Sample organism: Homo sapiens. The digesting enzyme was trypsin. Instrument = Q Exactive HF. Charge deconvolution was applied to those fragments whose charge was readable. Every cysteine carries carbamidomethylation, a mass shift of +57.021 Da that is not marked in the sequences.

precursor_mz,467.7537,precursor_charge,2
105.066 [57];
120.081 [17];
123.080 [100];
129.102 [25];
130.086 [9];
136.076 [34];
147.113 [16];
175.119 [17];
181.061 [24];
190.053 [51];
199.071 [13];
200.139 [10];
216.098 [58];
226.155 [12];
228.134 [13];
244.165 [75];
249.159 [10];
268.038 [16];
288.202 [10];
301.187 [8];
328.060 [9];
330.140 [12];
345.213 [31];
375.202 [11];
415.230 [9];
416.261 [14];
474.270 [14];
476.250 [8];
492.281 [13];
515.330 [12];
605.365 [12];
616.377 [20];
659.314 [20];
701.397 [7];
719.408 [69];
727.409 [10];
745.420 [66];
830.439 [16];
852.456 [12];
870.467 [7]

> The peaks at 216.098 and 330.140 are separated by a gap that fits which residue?
The residue mass of asparagine (N) is 114.043, which matches the gap of 114.042.

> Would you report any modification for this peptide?
Nope.

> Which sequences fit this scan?
SQNLFTPK
Conf.: 99%
Could also be: none in contention

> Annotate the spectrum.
{"F immonium": 120.081, "y1-18": 129.102, "y1-17": 130.086, "y1": 147.113, "b2-17": 199.071, "b2": 216.098, "y2-18": 226.155, "y2": 244.165, "b3": 330.140, "y3": 345.213, "int(NLF)": 375.202, "y7-18^2": 415.230, "y4-18": 474.270, "int(NLFT)": 476.250, "y4": 492.281, "y5": 605.365, "y6-18": 701.397, "y6": 719.408, "y7-17": 830.439}